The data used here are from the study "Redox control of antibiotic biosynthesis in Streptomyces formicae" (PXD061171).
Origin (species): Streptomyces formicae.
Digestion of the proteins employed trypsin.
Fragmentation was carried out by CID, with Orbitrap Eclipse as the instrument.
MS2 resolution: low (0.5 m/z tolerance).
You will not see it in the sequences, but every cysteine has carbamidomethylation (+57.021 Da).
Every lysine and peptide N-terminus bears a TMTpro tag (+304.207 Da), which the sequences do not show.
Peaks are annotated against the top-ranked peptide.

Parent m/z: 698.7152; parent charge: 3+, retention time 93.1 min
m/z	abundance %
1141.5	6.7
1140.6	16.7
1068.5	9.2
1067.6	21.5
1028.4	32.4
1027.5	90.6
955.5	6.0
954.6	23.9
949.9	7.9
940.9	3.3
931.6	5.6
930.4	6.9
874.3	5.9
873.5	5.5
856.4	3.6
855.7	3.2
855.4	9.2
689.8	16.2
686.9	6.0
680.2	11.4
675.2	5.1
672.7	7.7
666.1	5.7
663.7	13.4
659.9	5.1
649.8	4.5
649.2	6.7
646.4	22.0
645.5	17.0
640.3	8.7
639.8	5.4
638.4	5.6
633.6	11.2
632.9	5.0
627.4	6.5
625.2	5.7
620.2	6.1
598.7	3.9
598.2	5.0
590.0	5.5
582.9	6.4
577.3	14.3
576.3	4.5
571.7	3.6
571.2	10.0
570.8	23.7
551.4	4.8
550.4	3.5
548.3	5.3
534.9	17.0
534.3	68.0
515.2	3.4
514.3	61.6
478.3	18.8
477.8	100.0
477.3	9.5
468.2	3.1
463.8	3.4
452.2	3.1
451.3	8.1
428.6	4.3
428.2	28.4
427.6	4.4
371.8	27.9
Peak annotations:
- y8, 873.5
- y9 +G, 930.4
- y10 +P, 1027.5
- y10^2, 514.3
- y11 +L, 1140.6
- y11^2, 570.8
- b4, 645.5
- b5^2 +P, 371.8
- b7 +LV, 954.6
- b7^2, 477.8
- b8 +L, 1067.6
- b8^2, 534.3
- b9^2 +P, 582.9
- b11^2 +GP, 659.9
- b6^2 or y8-H2O^2, 428.2
- b6 or y8-H2O, 855.4
- b7 iso1, 955.5
- y10 iso1, 1028.4
- b8 iso1, 1068.5
- y11 iso1, 1141.5
ID: APGDPLVLPGPWDAASAR
Probability: 90%
Alternative assignments: none found
Mods: only the fixed ones; Molecular formula: C89[13C]7H149N23[15N]2O27; Calculated monoisotopic mass: 2093.1230 Da; Protein match: Putative carboxyvinyl-carboxyphosphonate phosphorylmutase (KY5_4925c, A0A291QER4); Residues: 16-33; Organism: Streptomyces formicae; Order taken from the database: A1-D4, L6-V7, W12-R18